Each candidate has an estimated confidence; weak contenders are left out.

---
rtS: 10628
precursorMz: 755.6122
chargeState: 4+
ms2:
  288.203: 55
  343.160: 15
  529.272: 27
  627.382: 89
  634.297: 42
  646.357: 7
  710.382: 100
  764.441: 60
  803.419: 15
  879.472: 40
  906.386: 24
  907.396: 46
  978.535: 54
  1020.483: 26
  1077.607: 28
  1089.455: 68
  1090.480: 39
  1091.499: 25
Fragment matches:
mz,ion
288.203,y2
627.382,y5
764.441,y6
879.472,y7
978.535,y8
1077.607,y9
646.357,y11^2
710.382,y13^2
803.419,y14^2
634.297,b5
1089.455,b9
343.160,GADV internal
Suggested sequence: YGYIHPEDNPNNWGADVVVDHPLELR
Confidence: 90%
Other contenders: none
Calculated monoisotopic mass: 3018.4260 Da
Precursor mass error: -2.1 ppm
Explained intensity: 75%
Bond coverage: 11 of 25
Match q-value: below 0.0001
Protein: N-acetylmuramic acid 6-phosphate phosphatase (mupP, Q88M11)
Organism: Pseudomonas putida
Measured neutral mass: 3018.420 Da

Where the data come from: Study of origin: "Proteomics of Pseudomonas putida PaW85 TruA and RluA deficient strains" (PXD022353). The sample comes from Pseudomonas putida KT2440. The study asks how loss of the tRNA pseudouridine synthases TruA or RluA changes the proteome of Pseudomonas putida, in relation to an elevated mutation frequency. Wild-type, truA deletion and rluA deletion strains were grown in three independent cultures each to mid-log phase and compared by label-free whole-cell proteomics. Sample details: strain: PaW85 (KT2440 isogenic); material: whole cells; genotype: wild type; medium: M9 glucose + casamino acids; time: mid-log phase. Proteolysis was carried out with trypsin. MS instrument: LTQ Orbitrap XL.